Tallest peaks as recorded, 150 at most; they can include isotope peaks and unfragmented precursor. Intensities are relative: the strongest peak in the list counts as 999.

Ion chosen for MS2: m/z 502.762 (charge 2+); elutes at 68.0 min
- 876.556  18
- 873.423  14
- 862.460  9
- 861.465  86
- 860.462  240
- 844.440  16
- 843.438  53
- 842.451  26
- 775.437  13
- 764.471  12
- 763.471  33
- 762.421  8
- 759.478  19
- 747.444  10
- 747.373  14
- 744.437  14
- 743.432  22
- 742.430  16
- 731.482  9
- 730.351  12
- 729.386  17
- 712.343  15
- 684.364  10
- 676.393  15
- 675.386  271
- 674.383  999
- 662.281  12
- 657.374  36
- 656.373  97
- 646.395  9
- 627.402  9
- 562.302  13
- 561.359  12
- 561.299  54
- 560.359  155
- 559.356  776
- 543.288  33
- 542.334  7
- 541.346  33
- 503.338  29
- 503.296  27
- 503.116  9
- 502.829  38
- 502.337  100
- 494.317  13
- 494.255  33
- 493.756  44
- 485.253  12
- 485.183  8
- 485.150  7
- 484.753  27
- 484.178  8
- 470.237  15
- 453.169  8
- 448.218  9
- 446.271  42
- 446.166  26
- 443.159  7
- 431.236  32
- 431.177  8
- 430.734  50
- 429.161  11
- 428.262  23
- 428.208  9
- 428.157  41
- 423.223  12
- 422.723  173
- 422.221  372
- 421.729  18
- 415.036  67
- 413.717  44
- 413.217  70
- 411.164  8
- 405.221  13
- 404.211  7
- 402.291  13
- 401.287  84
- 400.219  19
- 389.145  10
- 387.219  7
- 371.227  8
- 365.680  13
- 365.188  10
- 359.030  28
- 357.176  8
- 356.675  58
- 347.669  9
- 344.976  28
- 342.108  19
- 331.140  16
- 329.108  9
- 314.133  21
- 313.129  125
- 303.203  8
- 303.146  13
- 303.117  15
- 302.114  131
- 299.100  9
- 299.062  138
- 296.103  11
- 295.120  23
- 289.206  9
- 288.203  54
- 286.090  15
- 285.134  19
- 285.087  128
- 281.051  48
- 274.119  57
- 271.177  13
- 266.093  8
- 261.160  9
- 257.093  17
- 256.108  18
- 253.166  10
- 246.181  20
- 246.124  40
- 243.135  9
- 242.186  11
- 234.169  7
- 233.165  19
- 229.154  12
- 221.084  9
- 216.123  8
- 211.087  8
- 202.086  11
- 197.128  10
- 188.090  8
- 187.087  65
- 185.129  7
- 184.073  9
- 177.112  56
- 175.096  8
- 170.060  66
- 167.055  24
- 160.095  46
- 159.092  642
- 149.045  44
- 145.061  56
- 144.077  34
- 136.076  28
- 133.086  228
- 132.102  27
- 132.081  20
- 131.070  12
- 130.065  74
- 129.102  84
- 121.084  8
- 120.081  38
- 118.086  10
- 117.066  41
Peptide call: GSWDGTLRL
Posterior probability: 99%
Other candidates: none
Mods: none
Elemental formula: C44H69N13O14
Protein: Small ribosomal subunit protein RACK1 (RACK1, P63244)
Neutral mass: 1003.509 Da
Stretches of unproven order: G1-S2, G5-T6
Explained peaks: {"117.066": "a2", "132.102": "y1", "145.061": "b2", "159.092": "imm W", "160.095": "imm W iso1", "246.124": "int(SW-CO)", "256.108": "int(SW-H2O)", "271.177": "y2-NH3", "274.119": "int(SW)", "288.203": "y2", "289.206": "y2 iso1", "302.114": "int(WD)", "303.117": "int(WD) iso1", "303.146": "a3", "313.129": "b3-H2O", "314.133": "b3-H2O iso1", "331.140": "b3", "389.145": "int(SWD)", "401.287": "y3", "402.291": "y3 iso1", "421.729": "y7-H2O^2", "422.221": "y7-NH3^2", "422.723": "y7-NH3^2 iso1", "423.223": "y7-NH3^2 iso2", "428.157": "b4-H2O", "428.208": "b8-H2O^2", "428.262": "int(GTLR)", "429.161": "b4-H2O iso1", "430.734": "y7^2", "431.236": "y7^2 iso1", "446.166": "b4", "485.183": "b5-H2O", "493.756": "precursor-H2O^2", "494.255": "precursor-H2O^2 iso1", "541.346": "y5-H2O", "542.334": "y5-NH3", "559.356": "y5", "560.359": "y5 iso1", "561.359": "y5 iso2", "656.373": "y6-H2O", "657.374": "y6-H2O iso1", "674.383": "y6", "675.386": "y6 iso1", "676.393": "y6 iso2", "842.451": "y7-H2O", "843.438": "y7-NH3", "844.440": "y7-NH3 iso1", "860.462": "y7", "861.465": "y7 iso1", "873.423": "b8"}

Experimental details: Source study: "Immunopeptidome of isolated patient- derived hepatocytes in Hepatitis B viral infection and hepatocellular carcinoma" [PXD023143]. This sample is of Homo sapiens origin. The sample: extract: HLA-I bound peptides (immunoprecipitation). Enzyme: none (no digestion step). The fragmentation method was HCD, and the measurements were made on Orbitrap Fusion Lumos.